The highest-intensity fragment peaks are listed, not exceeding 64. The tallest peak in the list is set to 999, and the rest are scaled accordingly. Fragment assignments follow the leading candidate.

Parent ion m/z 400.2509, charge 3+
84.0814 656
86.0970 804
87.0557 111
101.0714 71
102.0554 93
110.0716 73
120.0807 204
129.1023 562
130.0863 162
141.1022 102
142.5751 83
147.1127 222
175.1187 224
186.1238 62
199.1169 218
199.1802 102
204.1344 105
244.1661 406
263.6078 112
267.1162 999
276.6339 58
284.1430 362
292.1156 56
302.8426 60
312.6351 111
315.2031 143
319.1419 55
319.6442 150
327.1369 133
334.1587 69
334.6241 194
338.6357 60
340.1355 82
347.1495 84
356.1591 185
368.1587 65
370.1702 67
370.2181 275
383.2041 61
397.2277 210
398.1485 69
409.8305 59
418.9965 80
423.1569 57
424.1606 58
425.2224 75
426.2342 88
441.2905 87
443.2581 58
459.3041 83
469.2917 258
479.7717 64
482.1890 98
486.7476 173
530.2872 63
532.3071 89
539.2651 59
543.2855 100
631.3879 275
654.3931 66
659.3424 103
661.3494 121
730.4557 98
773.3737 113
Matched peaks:
y1+	147.11
y2+	204.13
y4+	459.30
y6+	631.39
y7+	730.46
b3+	370.22
b4+	469.29
y1-H2O+	129.10
y1-NH3+	130.09
y2-H2O+	186.12
y4-H2O+	441.29
imm(K-NH3)	84.08
imm(N)	87.06
Potential peptides:
1. RNVVVTAVRGK - fairly high, 90%
Share of listed intensity explained: 29% | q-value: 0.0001 | Order taken from the database: R1-V3, T6-A7, V8-R9

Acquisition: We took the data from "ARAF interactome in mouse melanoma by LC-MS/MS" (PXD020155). The biological material was derived from Mus musculus. Conditions of this sample: strain: NRAS-mutated mouse melanoma cells; material: cultured melanoma cells; medium: HAM F-12 with 10% fetal bovine serum; extract: anti-ARAF immunoprecipitation, on-bead tryptic digest. Cleaved with trypsin. Mass spectrometer: Q Exactive HF-X. Fragmentation method: HCD.